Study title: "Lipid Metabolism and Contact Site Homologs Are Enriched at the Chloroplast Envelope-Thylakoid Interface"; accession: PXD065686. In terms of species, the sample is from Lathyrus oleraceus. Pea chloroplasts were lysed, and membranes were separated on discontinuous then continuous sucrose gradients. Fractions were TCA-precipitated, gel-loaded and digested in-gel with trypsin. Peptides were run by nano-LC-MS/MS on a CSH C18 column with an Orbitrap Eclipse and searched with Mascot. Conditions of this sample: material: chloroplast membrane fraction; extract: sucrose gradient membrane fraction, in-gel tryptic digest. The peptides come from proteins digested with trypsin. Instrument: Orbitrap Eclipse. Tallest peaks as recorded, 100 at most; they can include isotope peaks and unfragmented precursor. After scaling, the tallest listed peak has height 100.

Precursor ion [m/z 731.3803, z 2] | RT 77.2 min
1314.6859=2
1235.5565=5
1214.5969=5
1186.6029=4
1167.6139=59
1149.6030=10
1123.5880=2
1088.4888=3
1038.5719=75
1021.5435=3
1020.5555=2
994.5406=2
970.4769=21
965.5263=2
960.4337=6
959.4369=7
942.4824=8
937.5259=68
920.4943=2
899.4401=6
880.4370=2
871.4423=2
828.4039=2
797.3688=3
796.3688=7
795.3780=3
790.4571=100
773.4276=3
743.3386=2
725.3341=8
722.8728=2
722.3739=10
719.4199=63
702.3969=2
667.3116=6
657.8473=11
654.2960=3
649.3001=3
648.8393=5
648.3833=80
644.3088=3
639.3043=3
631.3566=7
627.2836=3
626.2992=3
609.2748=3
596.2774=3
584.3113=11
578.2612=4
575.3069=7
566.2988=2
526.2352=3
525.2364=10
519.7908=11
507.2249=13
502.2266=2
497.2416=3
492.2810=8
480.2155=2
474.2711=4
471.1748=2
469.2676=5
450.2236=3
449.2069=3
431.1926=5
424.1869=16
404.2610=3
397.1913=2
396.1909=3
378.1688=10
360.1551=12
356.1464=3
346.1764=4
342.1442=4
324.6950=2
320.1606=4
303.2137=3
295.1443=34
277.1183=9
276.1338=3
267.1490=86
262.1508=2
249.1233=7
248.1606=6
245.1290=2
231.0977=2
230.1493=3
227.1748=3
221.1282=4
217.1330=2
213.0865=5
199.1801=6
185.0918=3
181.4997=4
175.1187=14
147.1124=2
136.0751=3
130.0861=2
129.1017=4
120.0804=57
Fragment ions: y1 at 175.1187 | y2 at 303.2137 | y3 at 404.2610 | y5 at 648.3833 | y6 at 719.4199 | y7 at 790.4571 | y8 at 937.5259 | y8++ at 469.2676 | y9 at 1038.5719 | y9++ at 519.7908 | y10 at 1167.6139 | y10++ at 584.3113 | y11 at 1314.6859 | y11++ at 657.8473 | b2 at 295.1443 | b3 at 424.1869 | b4 at 525.2364 | b6 at 743.3386 | y5-NH3 at 631.3566 | y6-NH3 at 702.3969 | y7-NH3 at 773.4276 | y8-NH3 at 920.4943 | y9-H2O at 1020.5555 | y9-NH3 at 1021.5435 | y10-H2O at 1149.6030 | y10-H2O++ at 575.3069 | y11-H2O++ at 648.8393 | b4-H2O at 507.2249 | b5-H2O at 654.2960 | b6-H2O at 725.3341 | b7-H2O at 796.3688 | a2 at 267.1490 | a3 at 396.1909 | a4 at 497.2416 | parent-H2O++ at 722.3739 | internal ET-H2O at 213.0865 | internal PF-CO at 217.1330 | internal TF-CO at 221.1282 | internal TK at 230.1493 | internal ET at 231.0977 | internal PF at 245.1290 | internal TF at 249.1233 | internal FE at 277.1183 | internal TFA at 320.1606 | internal PFT at 346.1764 | internal FET-H2O at 360.1551 | internal FET at 378.1688 | internal PFTK at 474.2711 | F immonium at 120.0804 | b4 13C at 526.2352 | parent-H2O++ 13C at 722.8728 | b7-H2O 13C at 797.3688
Best hit: FFETFAAPFTKR
Est. probability: 99%
Formula: C72H100N16O17 | Theoretical neutral mass: 1460.7452 Da | Share of listed intensity explained: 83% | Bonds covered: 10 of 11 | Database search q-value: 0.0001 | Measured neutral mass: 1460.746 Da | Residues the ladder does not order: P8-F9